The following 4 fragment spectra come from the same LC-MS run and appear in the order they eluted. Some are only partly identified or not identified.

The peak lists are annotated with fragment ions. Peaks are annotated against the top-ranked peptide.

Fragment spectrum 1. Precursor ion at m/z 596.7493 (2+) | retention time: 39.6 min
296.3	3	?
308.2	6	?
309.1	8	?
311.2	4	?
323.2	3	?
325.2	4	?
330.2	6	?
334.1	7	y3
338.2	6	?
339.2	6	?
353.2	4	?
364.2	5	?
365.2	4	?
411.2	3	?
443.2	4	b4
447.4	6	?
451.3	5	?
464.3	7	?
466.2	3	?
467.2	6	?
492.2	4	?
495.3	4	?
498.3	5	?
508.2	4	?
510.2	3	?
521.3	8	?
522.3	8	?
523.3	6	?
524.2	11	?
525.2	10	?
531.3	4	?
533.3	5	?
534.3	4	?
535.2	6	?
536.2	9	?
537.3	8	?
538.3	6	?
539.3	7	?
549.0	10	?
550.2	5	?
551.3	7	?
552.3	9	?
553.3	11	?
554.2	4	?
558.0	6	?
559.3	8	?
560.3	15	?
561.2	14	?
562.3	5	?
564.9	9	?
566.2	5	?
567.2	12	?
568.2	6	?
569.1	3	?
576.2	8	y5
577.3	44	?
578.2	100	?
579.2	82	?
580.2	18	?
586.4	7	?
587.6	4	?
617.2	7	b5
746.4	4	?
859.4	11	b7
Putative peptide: NQEAC[Propionamide]ELSNN - less likely, 35%

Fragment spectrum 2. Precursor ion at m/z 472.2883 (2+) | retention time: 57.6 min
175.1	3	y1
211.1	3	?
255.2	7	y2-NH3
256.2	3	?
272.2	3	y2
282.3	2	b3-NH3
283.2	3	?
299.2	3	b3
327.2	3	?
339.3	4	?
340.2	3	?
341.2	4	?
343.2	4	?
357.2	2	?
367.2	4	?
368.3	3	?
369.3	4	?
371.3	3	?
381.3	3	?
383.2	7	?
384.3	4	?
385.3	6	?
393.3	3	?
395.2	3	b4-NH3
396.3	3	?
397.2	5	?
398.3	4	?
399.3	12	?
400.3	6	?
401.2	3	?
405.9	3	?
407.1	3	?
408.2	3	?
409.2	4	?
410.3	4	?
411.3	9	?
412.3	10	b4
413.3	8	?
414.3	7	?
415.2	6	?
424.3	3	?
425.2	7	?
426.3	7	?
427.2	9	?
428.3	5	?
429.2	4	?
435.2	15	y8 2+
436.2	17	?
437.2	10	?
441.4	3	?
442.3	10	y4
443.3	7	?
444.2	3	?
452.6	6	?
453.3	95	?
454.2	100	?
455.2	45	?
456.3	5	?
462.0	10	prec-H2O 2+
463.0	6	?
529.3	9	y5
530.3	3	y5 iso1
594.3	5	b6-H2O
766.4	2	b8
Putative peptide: AARISLGPR selected as M+3 - more likely than not, 80%

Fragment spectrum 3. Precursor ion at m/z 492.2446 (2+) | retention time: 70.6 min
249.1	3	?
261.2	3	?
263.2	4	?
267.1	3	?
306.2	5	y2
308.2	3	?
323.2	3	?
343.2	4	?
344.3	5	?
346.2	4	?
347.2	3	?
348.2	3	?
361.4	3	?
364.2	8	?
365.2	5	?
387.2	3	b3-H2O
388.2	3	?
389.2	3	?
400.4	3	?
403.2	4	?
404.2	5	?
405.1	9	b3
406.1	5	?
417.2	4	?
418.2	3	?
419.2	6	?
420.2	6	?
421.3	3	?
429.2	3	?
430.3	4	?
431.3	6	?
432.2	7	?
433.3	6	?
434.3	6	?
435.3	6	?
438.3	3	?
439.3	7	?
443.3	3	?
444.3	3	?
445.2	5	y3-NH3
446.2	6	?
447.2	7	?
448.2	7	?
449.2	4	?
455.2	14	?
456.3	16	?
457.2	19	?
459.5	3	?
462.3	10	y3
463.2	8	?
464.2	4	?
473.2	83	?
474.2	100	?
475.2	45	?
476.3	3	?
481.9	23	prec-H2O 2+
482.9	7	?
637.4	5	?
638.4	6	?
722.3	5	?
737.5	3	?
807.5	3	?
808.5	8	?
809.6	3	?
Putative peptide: EKM[Oxidation]NRMR selected as M+3 - less likely, 20% or EKM[Oxidation]N[Deamidated]RMR selected as M+2 - less likely, 10% or SSMASTSRR selected as M+1 - less likely, 5%

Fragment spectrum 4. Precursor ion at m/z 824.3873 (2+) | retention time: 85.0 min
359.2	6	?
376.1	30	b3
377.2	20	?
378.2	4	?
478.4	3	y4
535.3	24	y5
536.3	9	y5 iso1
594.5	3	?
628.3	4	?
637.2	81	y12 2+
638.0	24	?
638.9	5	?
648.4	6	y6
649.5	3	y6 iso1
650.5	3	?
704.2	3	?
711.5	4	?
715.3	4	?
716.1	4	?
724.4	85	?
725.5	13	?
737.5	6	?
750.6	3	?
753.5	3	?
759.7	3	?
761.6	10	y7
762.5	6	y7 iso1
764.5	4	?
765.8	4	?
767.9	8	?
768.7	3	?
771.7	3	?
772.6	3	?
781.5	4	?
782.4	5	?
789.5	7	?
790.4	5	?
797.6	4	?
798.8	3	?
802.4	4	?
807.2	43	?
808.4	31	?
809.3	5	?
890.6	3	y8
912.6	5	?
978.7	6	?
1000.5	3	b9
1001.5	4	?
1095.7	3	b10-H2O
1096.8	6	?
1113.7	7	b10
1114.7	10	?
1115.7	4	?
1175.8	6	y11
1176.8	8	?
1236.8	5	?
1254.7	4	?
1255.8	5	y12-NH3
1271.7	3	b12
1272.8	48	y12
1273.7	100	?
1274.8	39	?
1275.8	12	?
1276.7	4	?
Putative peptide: NSC[Propionamide]PPTSELLGTSDR - more likely than not, 70%

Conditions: This sample is of Homo sapiens origin. The sample: material: carotid atherosclerotic plaque tissue; clinical group: carotid atherosclerosis; method: SDS-PAGE in-gel tryptic digest, label-free LC-MS/MS; fraction: gel band 20. Peptides were produced with trypsin as the protease. The method of fragmentation was CID. Fragment m/z values are accurate only to about 0.5.